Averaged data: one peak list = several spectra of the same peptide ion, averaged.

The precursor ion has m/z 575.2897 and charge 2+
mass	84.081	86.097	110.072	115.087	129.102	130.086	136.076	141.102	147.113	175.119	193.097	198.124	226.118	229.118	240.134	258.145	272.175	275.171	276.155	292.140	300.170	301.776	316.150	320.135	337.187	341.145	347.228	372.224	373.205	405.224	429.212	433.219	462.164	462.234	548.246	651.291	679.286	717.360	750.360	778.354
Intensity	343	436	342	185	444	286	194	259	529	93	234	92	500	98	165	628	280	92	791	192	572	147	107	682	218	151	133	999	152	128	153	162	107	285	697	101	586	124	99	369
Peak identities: 147.113 y1 +K | 275.171 y2 +Q | 372.224 y3 +P | 717.360 y6 +DMV | 320.135 b3 +Q[-17.0265]AH | 433.219 b4 +L | 548.246 b5 +D | 679.286 b6 +M | 778.354 b7 +V | 129.102 y1-H2O | 130.086 y1-NH3 | 258.145 y2-NH3 | 292.140 a3 | 405.224 a4 | 651.291 a6 | 750.360 a7 | 198.124 internal-PQ-CO | 226.118 internal-PQ | 229.118 internal-LD | 84.081 imm K-NH3 | 86.097 imm L/I | 110.072 imm H
Potential peptides:
1. Q[-17.0265]AHLDMVPQK (prob. 99%)
Mods: cyclisation to pyroglutamate on Q1
Chemical formula: C50H80N14O15S
Bonds covered: 7 of 9
Protein's organism: Escherichia coli
Order not shown by the fragments: Q1-H3

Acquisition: Organism of origin: Escherichia coli. Method used for fragmentation: HCD.